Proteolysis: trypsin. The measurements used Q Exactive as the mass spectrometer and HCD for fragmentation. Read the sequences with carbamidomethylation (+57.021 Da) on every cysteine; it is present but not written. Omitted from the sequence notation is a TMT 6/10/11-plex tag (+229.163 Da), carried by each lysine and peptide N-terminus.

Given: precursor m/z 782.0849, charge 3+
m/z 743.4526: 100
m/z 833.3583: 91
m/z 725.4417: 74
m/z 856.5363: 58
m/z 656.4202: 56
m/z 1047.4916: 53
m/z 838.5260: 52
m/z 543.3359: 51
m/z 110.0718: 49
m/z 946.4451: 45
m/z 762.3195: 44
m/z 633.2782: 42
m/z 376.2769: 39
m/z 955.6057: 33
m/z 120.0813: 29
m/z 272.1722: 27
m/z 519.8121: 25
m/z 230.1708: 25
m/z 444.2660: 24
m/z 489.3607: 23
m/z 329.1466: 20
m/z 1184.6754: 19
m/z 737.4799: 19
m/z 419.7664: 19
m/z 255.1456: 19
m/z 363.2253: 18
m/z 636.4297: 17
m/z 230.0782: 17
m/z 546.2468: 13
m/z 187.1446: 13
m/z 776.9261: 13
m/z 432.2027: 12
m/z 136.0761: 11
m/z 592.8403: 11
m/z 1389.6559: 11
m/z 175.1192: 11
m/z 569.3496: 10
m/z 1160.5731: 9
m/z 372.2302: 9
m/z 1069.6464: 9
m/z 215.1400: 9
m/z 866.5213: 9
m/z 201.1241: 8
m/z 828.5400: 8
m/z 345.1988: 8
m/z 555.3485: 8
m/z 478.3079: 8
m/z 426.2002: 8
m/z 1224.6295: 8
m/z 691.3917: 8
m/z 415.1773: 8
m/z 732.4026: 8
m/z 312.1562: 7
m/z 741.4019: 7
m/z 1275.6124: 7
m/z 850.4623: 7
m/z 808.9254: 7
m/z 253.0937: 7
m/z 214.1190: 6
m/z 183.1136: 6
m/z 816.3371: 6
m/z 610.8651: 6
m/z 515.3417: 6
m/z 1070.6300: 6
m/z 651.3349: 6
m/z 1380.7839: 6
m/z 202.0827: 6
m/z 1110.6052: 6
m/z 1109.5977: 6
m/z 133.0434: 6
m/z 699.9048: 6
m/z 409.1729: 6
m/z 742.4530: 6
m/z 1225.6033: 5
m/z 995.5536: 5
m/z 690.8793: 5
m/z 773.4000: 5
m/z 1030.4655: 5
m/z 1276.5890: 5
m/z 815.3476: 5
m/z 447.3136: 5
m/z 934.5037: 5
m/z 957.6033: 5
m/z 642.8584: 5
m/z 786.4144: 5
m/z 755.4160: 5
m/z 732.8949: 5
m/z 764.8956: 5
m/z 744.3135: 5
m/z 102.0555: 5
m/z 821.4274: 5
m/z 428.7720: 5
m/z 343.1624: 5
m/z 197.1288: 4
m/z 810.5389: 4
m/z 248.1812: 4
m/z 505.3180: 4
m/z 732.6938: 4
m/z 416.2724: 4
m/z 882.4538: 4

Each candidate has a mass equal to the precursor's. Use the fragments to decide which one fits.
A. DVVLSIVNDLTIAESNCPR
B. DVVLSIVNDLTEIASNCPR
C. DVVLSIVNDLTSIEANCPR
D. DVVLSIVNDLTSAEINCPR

DVVLSIVNDLTIAESNCPR, labeled A.

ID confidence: almost certain, 99%
Labelled peaks: {"743.4526": "b5", "833.3583": "y7", "725.4417": "b5-H2O", "856.5363": "b6", "656.4202": "b4", "1047.4916": "y9", "838.5260": "b6-H2O", "543.3359": "b3", "946.4451": "y8", "762.3195": "y6", "633.2782": "y5", "955.6057": "b7", "272.1722": "y2", "230.1708": "intact tag", "444.2660": "b2", "329.1466": "int VND", "1184.6754": "b9", "255.1456": "y2-NH3", "230.0782": "int ND", "546.2468": "y4", "187.1446": "int LT-CO", "432.2027": "y3", "1389.6559": "y12", "175.1192": "y1", "1160.5731": "y10", "1069.6464": "b8", "215.1400": "int LT", "201.1241": "int LS", "828.5400": "a6", "345.1988": "b1", "415.1773": "y3-NH3", "1275.6124": "y11", "214.1190": "int VN", "183.1136": "int LS-H2O", "816.3371": "y7-NH3", "515.3417": "a3", "202.0827": "int SN", "133.0434": "immonium C(cam)", "1030.4655": "y9-NH3", "815.3476": "y7-H2O", "744.3135": "y6-H2O", "102.0555": "immonium E", "343.1624": "int NDL", "197.1288": "int LT-H2O", "416.2724": "a2"}